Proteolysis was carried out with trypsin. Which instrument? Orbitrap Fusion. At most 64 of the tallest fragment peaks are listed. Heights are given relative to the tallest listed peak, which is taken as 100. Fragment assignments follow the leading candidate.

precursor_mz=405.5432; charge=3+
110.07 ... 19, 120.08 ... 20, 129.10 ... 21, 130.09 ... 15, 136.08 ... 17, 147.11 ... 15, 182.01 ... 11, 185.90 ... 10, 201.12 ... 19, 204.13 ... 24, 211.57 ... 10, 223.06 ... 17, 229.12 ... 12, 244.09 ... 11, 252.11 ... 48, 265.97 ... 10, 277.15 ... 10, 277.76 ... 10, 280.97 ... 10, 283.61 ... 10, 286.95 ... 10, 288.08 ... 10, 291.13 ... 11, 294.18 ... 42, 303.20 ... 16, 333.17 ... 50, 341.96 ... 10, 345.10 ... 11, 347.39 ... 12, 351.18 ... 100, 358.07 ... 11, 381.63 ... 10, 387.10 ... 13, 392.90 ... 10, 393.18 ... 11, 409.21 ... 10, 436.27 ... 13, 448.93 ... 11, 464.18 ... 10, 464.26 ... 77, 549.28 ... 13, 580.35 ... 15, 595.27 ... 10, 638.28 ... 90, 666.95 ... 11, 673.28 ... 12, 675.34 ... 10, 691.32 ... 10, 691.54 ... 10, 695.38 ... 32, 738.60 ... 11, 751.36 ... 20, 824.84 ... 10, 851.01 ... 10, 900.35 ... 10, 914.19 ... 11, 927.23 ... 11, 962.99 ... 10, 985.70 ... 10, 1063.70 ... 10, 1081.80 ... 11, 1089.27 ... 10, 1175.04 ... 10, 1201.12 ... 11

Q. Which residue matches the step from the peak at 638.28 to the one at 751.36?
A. Difference 113.08, in line with leucine or isoleucine (L/I) (residue mass 113.08).

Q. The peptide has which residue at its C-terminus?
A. K, that is, lysine.

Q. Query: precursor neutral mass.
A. Neutral mass = 3 × (m/z − 1.00728) = 1213.608 Da.

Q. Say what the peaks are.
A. y(1) (147.11), y(2) (294.18), y(3) (409.21), y(5)^2+ (291.13), y(6) (638.28), y(7) (751.36), b(2) (252.11), b(3) (351.18), b(4) (464.26), y(1)-H2O (129.10), y(1)-NH3 (130.09), y(2)-NH3 (277.15), b(3)-H2O (333.17), a(4) (436.27), int. GDD (288.08), int. GGDD (345.10), imm. H (110.07), imm. F (120.08)

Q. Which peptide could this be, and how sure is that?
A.
#1 HNVLIGGDDFK [0.99]